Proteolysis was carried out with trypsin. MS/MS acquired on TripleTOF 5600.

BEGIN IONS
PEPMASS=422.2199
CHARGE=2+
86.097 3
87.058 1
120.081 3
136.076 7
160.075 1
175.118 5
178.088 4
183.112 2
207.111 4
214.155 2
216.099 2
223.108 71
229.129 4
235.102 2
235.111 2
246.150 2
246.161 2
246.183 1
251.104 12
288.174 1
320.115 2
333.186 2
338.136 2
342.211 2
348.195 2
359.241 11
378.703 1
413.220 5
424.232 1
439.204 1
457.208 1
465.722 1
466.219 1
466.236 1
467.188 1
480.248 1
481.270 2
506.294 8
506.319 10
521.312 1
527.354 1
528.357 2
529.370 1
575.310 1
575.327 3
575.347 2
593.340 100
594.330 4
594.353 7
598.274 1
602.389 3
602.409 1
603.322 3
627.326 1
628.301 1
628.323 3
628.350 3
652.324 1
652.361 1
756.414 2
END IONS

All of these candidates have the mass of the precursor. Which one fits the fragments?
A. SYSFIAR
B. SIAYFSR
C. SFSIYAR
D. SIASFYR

SYSFIAR, listed as A. Match counts for b and y ions: 9 for A, 3 for B, 5 for C and 3 for D.

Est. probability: 99%
Interpreted peaks: imm L/I 86.097, imm F 120.081, imm Y 136.076, y1 175.118, a2 223.108, y2-NH3 229.129, y2 246.161, b2 251.104, y5-H2O^2 288.174, b3 338.136, y3-NH3 342.211, int. SFI 348.195, y3 359.241, y6^2 378.703, precursor-H2O^2 413.220, b4-H2O 467.188, y4 506.319, y5-H2O 575.327, y5 593.340, y6 756.414